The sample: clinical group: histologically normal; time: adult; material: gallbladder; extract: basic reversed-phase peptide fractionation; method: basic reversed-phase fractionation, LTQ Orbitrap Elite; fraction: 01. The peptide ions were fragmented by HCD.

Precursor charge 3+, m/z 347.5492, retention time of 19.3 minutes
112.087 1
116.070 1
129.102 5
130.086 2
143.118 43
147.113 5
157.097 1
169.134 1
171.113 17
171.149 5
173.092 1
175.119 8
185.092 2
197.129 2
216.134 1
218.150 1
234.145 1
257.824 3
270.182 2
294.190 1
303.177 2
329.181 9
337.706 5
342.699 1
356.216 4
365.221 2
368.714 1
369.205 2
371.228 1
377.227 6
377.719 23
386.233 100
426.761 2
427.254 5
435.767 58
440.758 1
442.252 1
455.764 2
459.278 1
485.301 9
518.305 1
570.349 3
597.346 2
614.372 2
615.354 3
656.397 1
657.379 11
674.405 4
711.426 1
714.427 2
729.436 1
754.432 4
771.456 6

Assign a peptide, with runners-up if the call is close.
{"AVVPSKRQR": "99%"}

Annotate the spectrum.
386.233: y6^2+ | 435.767: y7^2+ | 143.118: a2 | 377.719: y6-17^2+ | 171.113: b2 | 657.379: y5-17 | 485.301: y8^2+ | 175.119: y1 | 771.456: y6 | 377.227: y6-18^2+ | 427.254: y7-17^2+ | 337.706: y5^2+ | 754.432: y6-17 | 674.405: y5 | 257.824: y6^3+ | 570.349: y4-17 | 426.761: y7-18^2+ | 303.177: y2 | 597.346: int(PSKRQ) | 197.129: int(VP) | 270.182: b3 | 185.092: int(PS) | 294.190: y4^2+ | 112.087: R-17 immonium | 459.278: y3 | 157.097: int(PS-28) | 656.397: y5-18 | 442.252: y3-17 | 169.134: int(VP-28) | 216.134: int(SK)